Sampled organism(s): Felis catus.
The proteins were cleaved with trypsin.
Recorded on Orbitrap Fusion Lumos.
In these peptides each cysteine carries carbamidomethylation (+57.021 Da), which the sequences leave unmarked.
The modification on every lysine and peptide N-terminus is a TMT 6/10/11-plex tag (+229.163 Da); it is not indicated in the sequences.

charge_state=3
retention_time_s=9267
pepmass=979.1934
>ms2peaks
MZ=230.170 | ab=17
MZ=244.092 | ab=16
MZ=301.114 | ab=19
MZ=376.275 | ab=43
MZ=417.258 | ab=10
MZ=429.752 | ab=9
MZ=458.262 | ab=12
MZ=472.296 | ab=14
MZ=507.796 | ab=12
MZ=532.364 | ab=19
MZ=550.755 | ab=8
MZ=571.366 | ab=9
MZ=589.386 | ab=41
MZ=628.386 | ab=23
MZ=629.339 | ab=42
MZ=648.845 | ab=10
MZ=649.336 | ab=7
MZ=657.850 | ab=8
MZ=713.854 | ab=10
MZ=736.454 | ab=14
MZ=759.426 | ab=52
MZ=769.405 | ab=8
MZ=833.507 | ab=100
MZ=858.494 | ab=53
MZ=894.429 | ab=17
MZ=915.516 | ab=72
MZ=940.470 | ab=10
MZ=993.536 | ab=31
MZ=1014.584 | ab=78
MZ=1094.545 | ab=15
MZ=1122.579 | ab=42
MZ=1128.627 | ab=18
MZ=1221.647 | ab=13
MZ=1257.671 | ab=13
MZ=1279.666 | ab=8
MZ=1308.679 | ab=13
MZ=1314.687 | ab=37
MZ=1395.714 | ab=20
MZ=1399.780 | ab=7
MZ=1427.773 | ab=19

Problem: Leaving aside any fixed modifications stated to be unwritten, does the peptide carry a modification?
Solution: The answer is no.

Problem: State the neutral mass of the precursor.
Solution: It is 2934.558 Da, since (m/z − 1.00728) × 3 gives that value.

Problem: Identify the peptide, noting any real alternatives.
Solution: LEVGMVGVNEGLISSVECPFGGVK
Estimated confidence: 0.99
Lower-ranked matches: none close

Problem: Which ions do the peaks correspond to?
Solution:
376.275  y1+
532.364  y3+
589.386  y4+
736.454  y5+
833.507  y6+
417.258  y6++
993.536  y7+
1122.579  y8+
1221.647  y9+
1308.679  y10+
1395.714  y11+
472.296  b2+
571.366  b3+
628.386  b4+
759.426  b5+
858.494  b6+
915.516  b7+
1014.584  b8+
1128.627  b9+
1257.671  b10+
1314.687  b11+
1427.773  b12+
1399.780  a12+
244.092  internal NE
301.114  internal NEG
230.170  cleaved tag

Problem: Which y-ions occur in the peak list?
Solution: y1, y3, y4, y5, y6, y7, y8, y9, y10 and y11.

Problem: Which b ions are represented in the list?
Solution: b2, b3, b4, b5, b6, b7, b8, b9, b10, b11 and b12.